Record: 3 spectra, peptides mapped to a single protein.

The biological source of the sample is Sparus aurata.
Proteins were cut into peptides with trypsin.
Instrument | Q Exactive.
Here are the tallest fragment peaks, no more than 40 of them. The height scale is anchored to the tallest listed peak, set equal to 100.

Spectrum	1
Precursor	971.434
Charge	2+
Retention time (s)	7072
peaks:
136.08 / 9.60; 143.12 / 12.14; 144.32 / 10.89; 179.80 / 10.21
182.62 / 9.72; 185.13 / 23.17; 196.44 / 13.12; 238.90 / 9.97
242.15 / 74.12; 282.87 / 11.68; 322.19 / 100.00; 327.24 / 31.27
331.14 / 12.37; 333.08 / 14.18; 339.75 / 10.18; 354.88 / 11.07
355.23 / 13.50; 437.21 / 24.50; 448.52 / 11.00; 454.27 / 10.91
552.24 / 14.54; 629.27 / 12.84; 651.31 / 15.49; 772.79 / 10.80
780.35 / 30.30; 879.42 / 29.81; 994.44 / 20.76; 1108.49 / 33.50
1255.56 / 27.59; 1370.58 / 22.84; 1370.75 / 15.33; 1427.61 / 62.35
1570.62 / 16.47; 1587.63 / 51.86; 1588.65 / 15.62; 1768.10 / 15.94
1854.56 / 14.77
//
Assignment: LAGLC(cam)GDFNDVEVDDFR 99%
Assigned peaks: 185.13 b2, 242.15 b3, 322.19 y2, 327.24 a4, 331.14 GLC(cam) internal, 333.08 C(cam)GD internal, 355.23 b4, 437.21 y3, 552.24 y4, 651.31 y5, 780.35 y6, 879.42 y7, 994.44 y8, 1108.49 y9, 1255.56 y10, 1370.58 y11, 1427.61 y12, 1570.62 y13-NH3, 1587.63 y13

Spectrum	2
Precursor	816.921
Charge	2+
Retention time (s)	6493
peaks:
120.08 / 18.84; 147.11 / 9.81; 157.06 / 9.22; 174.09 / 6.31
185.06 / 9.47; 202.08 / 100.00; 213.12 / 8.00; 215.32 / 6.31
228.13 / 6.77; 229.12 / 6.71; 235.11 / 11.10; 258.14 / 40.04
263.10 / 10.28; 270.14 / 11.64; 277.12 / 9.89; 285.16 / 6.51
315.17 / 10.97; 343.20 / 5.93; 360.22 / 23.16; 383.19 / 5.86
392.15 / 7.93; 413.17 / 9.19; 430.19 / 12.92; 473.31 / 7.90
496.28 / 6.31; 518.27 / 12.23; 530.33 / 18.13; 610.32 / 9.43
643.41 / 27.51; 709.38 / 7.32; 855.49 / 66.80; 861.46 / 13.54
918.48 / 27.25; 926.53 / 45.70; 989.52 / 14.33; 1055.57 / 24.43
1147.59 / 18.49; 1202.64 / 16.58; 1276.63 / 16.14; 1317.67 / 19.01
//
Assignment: SGLVEGTAGPFVNAWK 99%
Assigned peaks: 120.08 immonium F, 147.11 y1, 258.14 b3, 285.16 VNA internal, 518.27 y4, 861.46 y7, 918.48 y8, 989.52 y9, 1147.59 y11, 1276.63 y12
Another precursor seems to contribute: SNIDFEAPDLGINVK (2+), giving 202.08 b2, 315.17 b3, 360.22 y3, 430.19 b4, 473.31 y4, 530.33 y5, 643.41 y6, 855.49 y8, 926.53 y9, 1055.57 y10, 1202.64 y11, 1317.67 y12

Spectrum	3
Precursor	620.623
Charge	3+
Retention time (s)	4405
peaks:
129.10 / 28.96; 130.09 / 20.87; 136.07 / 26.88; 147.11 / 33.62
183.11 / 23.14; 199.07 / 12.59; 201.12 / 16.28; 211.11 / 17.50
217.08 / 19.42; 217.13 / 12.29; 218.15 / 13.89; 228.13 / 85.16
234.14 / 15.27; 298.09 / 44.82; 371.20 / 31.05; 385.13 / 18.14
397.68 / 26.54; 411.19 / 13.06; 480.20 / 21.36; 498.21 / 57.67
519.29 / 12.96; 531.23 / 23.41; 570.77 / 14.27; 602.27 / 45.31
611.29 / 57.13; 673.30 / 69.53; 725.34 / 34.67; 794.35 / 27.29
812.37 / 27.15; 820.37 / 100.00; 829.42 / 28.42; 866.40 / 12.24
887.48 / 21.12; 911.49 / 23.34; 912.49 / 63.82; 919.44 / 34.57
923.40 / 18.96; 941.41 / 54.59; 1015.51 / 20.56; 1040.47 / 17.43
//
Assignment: HC(cam)SIINSEVFAAC(cam)HSK 99%
Assigned peaks: 129.10 y1-H2O, 130.09 y1-NH3, 147.11 y1, 183.11 SI-H2O internal, 199.07 SE-H2O internal, 201.12 SI internal, 217.08 SE internal, 228.13 IN internal, 234.14 y2, 298.09 b2, 371.20 y3, 385.13 b3, 397.68 b7-H2O²⁺, 480.20 b4-H2O, 498.21 b4, 531.23 y4, 602.27 y5, 611.29 b5, 673.30 y6, 725.34 b6, 794.35 b7-H2O, 812.37 b7, 820.37 y7, 919.44 y8, 923.40 b8-H2O, 941.41 b8, 1040.47 b9

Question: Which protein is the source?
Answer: VWFD domain-containing protein (A0A671WTC0).

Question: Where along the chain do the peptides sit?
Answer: LAGLCGDFNDVEVDDFR (489-505), SGLVEGTAGPFVNAWK (508-523), HCSIINSEVFAACHSK (1013-1028).

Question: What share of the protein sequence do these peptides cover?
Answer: Sequence coverage: 49/1322 residues, 4%.